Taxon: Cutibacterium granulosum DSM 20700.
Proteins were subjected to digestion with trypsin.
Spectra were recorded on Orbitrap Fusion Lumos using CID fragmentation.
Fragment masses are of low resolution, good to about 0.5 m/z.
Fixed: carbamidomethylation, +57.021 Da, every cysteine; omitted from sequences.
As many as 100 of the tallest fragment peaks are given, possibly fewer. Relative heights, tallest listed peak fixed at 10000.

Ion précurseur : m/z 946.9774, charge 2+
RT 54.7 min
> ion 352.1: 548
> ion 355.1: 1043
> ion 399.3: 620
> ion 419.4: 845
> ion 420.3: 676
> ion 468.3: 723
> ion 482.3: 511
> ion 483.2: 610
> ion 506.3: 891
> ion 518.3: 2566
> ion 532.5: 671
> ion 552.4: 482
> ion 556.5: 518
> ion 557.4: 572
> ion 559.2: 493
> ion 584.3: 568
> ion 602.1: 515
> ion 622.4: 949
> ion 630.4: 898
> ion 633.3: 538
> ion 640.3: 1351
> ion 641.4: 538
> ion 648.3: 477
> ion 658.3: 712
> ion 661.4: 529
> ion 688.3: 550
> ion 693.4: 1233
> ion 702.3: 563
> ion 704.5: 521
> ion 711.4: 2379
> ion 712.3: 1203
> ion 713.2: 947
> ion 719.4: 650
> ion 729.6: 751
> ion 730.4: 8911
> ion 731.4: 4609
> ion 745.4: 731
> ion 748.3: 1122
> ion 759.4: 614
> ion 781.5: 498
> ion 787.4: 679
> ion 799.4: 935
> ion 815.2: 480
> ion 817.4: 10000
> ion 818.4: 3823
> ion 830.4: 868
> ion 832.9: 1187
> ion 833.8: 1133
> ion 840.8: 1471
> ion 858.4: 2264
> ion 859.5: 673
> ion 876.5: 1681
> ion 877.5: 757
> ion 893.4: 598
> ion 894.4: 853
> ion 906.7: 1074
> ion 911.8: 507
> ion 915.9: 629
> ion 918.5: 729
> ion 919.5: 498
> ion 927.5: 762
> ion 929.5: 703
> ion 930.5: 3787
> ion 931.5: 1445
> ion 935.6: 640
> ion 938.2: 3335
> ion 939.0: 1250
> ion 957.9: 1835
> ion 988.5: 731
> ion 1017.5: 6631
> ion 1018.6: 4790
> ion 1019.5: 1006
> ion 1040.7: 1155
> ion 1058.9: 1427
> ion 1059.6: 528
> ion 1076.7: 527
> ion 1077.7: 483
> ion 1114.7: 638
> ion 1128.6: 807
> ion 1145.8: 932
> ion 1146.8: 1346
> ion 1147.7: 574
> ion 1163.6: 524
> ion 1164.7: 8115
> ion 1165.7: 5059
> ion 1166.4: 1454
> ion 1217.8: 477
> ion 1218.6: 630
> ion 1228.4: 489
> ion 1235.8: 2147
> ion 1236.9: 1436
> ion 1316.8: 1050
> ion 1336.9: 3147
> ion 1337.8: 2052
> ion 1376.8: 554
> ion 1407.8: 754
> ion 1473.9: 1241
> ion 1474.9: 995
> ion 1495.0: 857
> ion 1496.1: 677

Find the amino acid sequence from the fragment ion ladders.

The 2+ precursor ion, m/z 946.9774, has neutral mass 1891.940 Da.

y ladder (C-terminus first), start = water + proton (19.018):
y? 355.1: +336.1 = a gap that this step does not resolve
y? 518.3: +163.2 = Y
y? 633.3: +115.0 = D
y? 730.4: +97.1 = P
y? 817.4: +87.0 = S
y? 930.5: +113.1 = L/I
y? 1017.5: +87.0 = S
y? 1164.7: +147.2 = F
y? 1235.8: +71.1 = A
y? 1336.9: +101.1 = T
y? 1407.8: +70.9 = A
Last y ion to MH+: 485.1 = a gap that this step does not resolve

With a proton (1.007) as the starting point, the b ladder from the N-terminus reads:
b? 399.3: +398.3 = a gap that this step does not resolve
b? 557.4: +158.1 = tentatively A + S, or G + T, order unknown
b? 658.3: +100.9 = T
b? 876.5: +218.2 = tentatively A + F, or A + M(+15.99), or M + S, order unknown
b? 1076.7: +200.2 = tentatively A + E, or L/I + S, or T + V, order unknown
b? 1163.6: +86.9 = S

From b 399.3, y 1407.8 and the neutral mass: 86.9 = S

Result: [gap 398.3]SATAFSLSPDY[gap 336.1], incomplete where a mass is shown. I and L are not distinguished.

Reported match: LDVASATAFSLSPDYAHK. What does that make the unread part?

398.3 Da is LDVA, whose residues add up to 398.217.
336.1 Da is AHK, whose residues add up to 336.191.
Peptide mass: 1891.932 Da (calculated).

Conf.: high, 99%
Labelled peaks:
| m/z | ion |
|---|---|
| 355.1 | y(3) |
| 518.3 | y(4) |
| 633.3 | y(5) |
| 730.4 | y(6) |
| 817.4 | y(7) |
| 930.5 | y(8) |
| 1017.5 | y(9) |
| 1164.7 | y(10) |
| 1235.8 | y(11) |
| 1336.9 | y(12) |
| 1407.8 | y(13) |
| 704.5 | y(13) 2+ |
| 832.9 | y(16) 2+ |
| 399.3 | b(4) |
| 557.4 | b(6) |
| 658.3 | b(7) |
| 876.5 | b(9) |
| 1076.7 | b(11) |
| 1163.6 | b(12) |
| 799.4 | y(7)-H2O |
| 1218.6 | y(11)-NH3 |
| 468.3 | b(5)-H2O |
| 640.3 | b(7)-H2O |
| 711.4 | b(8)-H2O |
| 858.4 | b(9)-H2O |
| 630.4 | a(7) |
| 938.2 | precursor-H2O 2+ |
| 712.3 | b(8)-H2O M+1 |
| 731.4 | y(6) M+1 |
| 818.4 | y(7) M+1 |
| 859.5 | b(9)-H2O M+1 |
| 877.5 | b(9) M+1 |
| 931.5 | y(8) M+1 |
| 1018.6 | y(9) M+1 |
| 1165.7 | y(10) M+1 |
| 1236.9 | y(11) M+1 |
| 1337.8 | y(12) M+1 |